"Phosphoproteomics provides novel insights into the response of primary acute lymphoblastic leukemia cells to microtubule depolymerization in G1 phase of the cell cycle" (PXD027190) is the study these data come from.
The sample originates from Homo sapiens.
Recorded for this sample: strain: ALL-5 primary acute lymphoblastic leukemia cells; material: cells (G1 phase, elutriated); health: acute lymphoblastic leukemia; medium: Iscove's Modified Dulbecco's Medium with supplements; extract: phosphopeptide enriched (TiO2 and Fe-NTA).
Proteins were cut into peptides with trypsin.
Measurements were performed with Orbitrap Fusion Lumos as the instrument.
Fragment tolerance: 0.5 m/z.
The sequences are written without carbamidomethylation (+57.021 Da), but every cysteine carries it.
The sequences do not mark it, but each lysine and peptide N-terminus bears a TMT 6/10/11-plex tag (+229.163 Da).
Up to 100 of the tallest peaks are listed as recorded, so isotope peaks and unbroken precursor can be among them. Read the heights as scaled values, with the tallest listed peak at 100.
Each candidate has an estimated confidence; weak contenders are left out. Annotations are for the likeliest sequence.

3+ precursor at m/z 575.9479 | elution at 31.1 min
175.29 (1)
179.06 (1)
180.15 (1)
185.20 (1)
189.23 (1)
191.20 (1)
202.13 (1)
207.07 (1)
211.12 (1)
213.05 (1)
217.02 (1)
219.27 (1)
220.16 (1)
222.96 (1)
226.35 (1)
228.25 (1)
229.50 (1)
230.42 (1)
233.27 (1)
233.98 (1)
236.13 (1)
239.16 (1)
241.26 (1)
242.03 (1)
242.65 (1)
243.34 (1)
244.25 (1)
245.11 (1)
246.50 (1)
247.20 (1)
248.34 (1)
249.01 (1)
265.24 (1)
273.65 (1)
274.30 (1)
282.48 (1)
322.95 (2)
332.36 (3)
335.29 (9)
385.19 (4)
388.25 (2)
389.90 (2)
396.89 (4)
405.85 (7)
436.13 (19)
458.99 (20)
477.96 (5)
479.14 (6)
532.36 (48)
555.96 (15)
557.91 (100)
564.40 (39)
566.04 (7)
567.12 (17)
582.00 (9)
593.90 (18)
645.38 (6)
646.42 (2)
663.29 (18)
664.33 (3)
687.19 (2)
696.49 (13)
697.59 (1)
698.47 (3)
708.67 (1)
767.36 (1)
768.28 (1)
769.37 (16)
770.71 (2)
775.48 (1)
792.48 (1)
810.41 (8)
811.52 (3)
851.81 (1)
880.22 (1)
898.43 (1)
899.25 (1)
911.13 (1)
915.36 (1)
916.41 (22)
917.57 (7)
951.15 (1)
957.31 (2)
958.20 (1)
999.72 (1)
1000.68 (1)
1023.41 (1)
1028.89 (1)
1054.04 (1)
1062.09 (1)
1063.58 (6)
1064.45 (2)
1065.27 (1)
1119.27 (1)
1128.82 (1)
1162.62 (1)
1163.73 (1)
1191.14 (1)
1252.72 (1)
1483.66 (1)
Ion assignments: 335.29 y2, 436.13 y3, 564.40 y4, 663.29 y5, 332.36 y5^2, 810.41 y6, 405.85 y6^2, 479.14 y7^2, 698.47 b4, 769.37 b5, 385.19 b5^2, 916.41 b6, 458.99 b6^2, 1063.58 b7, 532.36 b7^2, 582.00 b8^2, 696.49 b10^2, 645.38 y5-H2O, 396.89 y6-H2O^2, 646.42 y5-H2O iso1, 664.33 y5 iso1, 811.52 y6 iso1, 917.57 b6 iso1, 1064.45 b7 iso1
Candidate: MSSYAFFVQTCR (strong, 90%)
Theoretical neutral mass: 1724.8217 Da
Precursor mass error: +0.1 ppm
Explained intensity: 58%
Backbone bonds with an ion: 7 of 11
Measured neutral mass: 1724.822 Da